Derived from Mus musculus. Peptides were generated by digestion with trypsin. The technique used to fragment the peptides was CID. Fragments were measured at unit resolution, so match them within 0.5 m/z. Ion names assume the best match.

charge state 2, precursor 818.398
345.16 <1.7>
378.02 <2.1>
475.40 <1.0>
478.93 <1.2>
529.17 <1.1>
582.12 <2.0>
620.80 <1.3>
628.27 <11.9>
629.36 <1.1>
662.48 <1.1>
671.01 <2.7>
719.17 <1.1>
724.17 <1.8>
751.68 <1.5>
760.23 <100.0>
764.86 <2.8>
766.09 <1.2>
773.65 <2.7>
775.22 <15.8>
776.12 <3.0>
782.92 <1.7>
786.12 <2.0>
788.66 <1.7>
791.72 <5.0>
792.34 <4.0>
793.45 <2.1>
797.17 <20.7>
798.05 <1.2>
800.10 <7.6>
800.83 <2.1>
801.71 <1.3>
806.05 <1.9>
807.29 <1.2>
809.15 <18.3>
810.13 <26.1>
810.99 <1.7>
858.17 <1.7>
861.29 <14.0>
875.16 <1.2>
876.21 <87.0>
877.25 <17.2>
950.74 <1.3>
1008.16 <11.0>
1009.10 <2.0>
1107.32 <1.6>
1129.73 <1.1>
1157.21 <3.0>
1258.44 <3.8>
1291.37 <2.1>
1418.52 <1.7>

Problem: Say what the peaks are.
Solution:
ion	m/z
y3+	378.02
y7+	760.23
y8+	861.29
y9+	1008.16
y12+	1291.37
b4+	628.27
b5+	775.22
b6+	876.21
b9+	1157.21
b10+	1258.44
prec-H2O++	809.15
prec-NH3++	810.13
b4+ M+1	629.36
b5+ M+1	776.12
b6+ M+1	877.25
y9+ M+1	1009.10

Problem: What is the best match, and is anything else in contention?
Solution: [TMT6plex]-DPSVFTPPSTC[Carbamidomethyl]QA (99%)

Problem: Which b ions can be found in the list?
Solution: b4, b5, b6, b9 and b10.

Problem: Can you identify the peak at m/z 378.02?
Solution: The ion at m/z 378.02 is y3+, corresponding to the last 3 residues (CQA), charge 1+.

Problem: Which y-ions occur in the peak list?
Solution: y3, y7, y8, y9 and y12.